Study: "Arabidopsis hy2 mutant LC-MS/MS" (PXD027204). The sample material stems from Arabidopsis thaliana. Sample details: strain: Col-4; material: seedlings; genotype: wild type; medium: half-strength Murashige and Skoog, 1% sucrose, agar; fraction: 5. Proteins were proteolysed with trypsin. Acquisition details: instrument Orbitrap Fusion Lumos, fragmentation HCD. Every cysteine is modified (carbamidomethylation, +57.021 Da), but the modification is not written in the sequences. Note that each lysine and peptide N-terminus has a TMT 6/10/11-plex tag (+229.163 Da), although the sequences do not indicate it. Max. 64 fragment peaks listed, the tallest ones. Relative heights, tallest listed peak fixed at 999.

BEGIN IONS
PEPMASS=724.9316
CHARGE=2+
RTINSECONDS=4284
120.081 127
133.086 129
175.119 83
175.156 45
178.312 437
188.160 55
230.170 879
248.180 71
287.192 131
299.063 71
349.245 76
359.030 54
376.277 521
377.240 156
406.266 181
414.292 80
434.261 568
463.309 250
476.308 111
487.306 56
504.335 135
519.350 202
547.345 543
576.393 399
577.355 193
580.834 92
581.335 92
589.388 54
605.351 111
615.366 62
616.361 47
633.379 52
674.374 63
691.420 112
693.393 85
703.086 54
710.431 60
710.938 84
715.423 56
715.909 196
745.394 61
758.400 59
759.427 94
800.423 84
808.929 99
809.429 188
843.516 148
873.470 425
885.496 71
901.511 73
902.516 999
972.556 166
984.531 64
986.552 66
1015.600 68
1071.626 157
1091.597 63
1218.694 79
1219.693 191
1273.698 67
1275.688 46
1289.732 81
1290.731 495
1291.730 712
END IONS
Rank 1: GFLPNDISK (confidence 99%)
Molecular formula: C61[13C]8H111N13[15N]2O18
Mass error: +3.2 ppm
Matched intensity: 49%
Bonds covered: 7 of 8
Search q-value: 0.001
Measured neutral mass: 1447.849 Da
Marked peaks:
imm. F	120.081
cleaved tag	230.170
b1	287.192
y1	376.277
a2	406.266
b2	434.261
y2	463.309
a3	519.350
b3	547.345
y3	576.393
y4	691.420
b6	873.470
y6-NH3	885.496
y6	902.516
b7	986.552
y7	1015.600